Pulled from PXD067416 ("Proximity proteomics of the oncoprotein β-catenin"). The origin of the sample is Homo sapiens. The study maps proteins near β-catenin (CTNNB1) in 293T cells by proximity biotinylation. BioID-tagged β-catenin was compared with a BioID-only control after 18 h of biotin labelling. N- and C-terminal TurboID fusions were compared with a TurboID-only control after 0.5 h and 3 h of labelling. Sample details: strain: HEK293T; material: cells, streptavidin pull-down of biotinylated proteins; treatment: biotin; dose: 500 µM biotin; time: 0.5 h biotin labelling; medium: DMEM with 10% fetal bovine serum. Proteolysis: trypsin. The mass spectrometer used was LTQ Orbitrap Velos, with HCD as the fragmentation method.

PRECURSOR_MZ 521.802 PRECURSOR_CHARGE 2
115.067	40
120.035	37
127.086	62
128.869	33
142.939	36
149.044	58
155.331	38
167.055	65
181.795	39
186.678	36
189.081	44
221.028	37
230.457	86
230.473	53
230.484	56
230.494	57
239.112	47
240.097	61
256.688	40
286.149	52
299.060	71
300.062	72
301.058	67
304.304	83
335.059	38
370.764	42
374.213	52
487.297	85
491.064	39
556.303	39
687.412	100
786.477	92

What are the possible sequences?
1. QQVSLLAQR | 99%

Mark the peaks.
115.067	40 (?)
120.035	37 (?)
127.086	62 (?)
128.869	33 (?)
142.939	36 (?)
149.044	58 (?)
155.331	38 (?)
167.055	65 (?)
181.795	39 (?)
186.678	36 (?)
189.081	44 (?)
221.028	37 (?)
230.457	86 (?)
230.473	53 (?)
230.484	56 (?)
230.494	57 (?)
239.112	47 (b2-H2O+)
240.097	61 (b2-NH3+)
256.688	40 (?)
286.149	52 (y2-NH3+)
299.060	71 (?)
300.062	72 (?)
301.058	67 (?)
304.304	83 (?)
335.059	38 (?)
370.764	42 (?)
374.213	52 (y3+)
487.297	85 (y4+)
491.064	39 (?)
556.303	39 (b5+)
687.412	100 (y6+)
786.477	92 (y7+)

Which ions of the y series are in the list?
y3, y4, y6 and y7.

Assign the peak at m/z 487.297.
For m/z 487.297, the assignment is y4+: the last 4 residues (LAQR), charge 1+.

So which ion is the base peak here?
m/z: 687.412 | Ion: y6+ | Description: the last 6 residues (SLLAQR), charge 1+

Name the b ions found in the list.
b5.